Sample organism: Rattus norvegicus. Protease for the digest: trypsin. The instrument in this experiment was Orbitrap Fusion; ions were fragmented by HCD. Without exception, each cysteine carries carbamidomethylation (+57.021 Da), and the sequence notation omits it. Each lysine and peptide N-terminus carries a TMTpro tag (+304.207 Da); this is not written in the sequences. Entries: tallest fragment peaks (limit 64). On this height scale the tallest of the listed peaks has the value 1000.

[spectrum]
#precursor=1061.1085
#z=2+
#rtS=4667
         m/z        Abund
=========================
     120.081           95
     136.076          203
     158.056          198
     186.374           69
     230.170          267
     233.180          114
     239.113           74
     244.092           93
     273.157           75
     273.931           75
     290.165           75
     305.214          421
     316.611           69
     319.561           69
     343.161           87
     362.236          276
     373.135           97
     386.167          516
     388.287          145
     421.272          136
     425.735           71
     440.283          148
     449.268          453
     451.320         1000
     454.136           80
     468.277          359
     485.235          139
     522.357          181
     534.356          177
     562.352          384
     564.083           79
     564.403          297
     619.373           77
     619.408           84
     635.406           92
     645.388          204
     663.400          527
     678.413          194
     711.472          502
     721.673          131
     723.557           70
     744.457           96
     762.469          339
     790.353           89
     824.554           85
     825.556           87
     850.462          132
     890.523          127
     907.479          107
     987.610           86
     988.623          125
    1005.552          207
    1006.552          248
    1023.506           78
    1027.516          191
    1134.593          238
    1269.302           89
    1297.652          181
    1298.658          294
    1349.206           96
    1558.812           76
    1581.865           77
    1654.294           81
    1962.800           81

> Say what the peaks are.
451.320  y1
564.403  y2
711.472  y3
824.554  y4
987.610  y5
362.236  b1
449.268  b2
562.352  b3
663.400  b4
762.469  b5
890.523  b6
1005.552  b7
1134.593  b8
1297.652  b9
645.388  b4-H2O
744.457  b5-H2O
421.272  a2
534.356  a3
635.406  a4
244.092  internal QD
343.161  internal VQD
373.135  internal QDE
120.081  imm. F
136.076  imm. Y
305.214  cleaved tag
825.556  y4 iso1
1006.552  b7 iso1

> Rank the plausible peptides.
GSLTVQDEYIFLK (prob. 0.99)

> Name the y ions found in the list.
y1, y2, y3, y4 and y5.

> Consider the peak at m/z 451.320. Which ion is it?
Ion: y1. m/z: 451.320. Corresponds to the last residue (K), charge 1+.